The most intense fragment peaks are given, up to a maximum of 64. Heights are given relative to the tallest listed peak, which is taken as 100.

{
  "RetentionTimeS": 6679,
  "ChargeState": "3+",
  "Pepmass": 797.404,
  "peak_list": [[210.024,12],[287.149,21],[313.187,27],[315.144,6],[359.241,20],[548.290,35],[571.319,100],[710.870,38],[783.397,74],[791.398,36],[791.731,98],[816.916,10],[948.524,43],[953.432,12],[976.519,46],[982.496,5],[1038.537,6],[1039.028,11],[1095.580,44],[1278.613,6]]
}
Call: QWLSDKPDPVEPSKPDPDIAR
Confidence in the match: high
Alternatives: none in contention
PTMs: none
Elemental formula: C106H164N28O35
Monoisotopic mass: 2389.1914 Da
Share of listed intensity explained: 82%
Backbone bonds with an ion: 7 of 20
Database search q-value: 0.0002
Protein match: Probable chromosome-partitioning protein ParB (parB, P0A151)
Protein's organism: Pseudomonas putida
Measured neutral mass: 2389.190 Da
Order taken from the database: Q1-W2, L3-K6, P7-D8, P9-E11, P12-K14, P15-D16, P17-D18, I19-R21
Explained peaks:
- 359.241: y3
- 571.319: y5
- 783.397: y7
- 1095.580: y10
- 548.290: y10++
- 710.870: y13++
- 816.916: y15++
- 1038.537: y19++
- 315.144: b2
- 953.432: b8-NH3
- 1278.613: b11-NH3
- 287.149: a2
- 791.398: parent-H2O+++
- 791.731: parent-NH3+++
- 313.187: int. PSK

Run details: Sample source (organism): Pseudomonas putida KT2440. Sample details: strain: PaW85 (KT2440 isogenic); material: whole cells; genotype: rluA deletion; medium: M9 glucose + casamino acids; time: mid-log phase. Protein digestion was performed with trypsin. Measurements were performed with LTQ Orbitrap XL as the instrument.